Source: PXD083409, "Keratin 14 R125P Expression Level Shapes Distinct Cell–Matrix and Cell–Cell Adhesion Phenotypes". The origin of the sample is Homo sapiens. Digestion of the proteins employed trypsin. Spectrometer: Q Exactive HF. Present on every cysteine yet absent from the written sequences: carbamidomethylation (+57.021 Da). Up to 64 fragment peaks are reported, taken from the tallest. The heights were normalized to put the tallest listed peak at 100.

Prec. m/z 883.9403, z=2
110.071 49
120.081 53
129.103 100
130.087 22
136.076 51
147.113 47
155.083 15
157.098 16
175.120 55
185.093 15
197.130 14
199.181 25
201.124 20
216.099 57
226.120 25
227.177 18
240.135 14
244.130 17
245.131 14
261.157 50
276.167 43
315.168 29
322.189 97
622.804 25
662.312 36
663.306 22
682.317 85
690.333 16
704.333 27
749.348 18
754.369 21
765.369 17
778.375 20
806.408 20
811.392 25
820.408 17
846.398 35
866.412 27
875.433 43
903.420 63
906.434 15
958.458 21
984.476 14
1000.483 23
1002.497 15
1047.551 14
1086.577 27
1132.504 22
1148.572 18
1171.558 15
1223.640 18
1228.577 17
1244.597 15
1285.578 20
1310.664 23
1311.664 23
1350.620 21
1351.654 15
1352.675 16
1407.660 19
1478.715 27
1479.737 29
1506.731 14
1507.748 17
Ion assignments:
y1 +K: 147.113
y2 +N: 261.157
y8: 1086.577
y9 +H: 1223.640
y10 +S: 1310.664
b8: 1000.483
b10 +PF: 1244.597
b10^2+: 622.804
b11 +Y: 1407.660
b11^2+: 704.333
b12 +V: 1506.731
y1-18: 129.103
y1-17: 130.087
y2-17: 244.130
a2: 185.093
p-17^2+: 875.433
imm H: 110.071
imm F: 120.081
imm Y: 136.076
y10 iso1: 1311.664
Proposed peptide: (-17.03)-QTMLSHYRPFYVNK 99%
Mods: cyclisation to pyroglutamate on the N-terminus
Elemental formula: C82H119N21O21S
Precursor error: +2.8 ppm
Bonds covered: 8 of 13
Protein match: Tripartite motif-containing protein 29 (TRIM29, Q14134)
Residues: 565-578
Taxon: Homo sapiens
Neutral mass: 1765.866 Da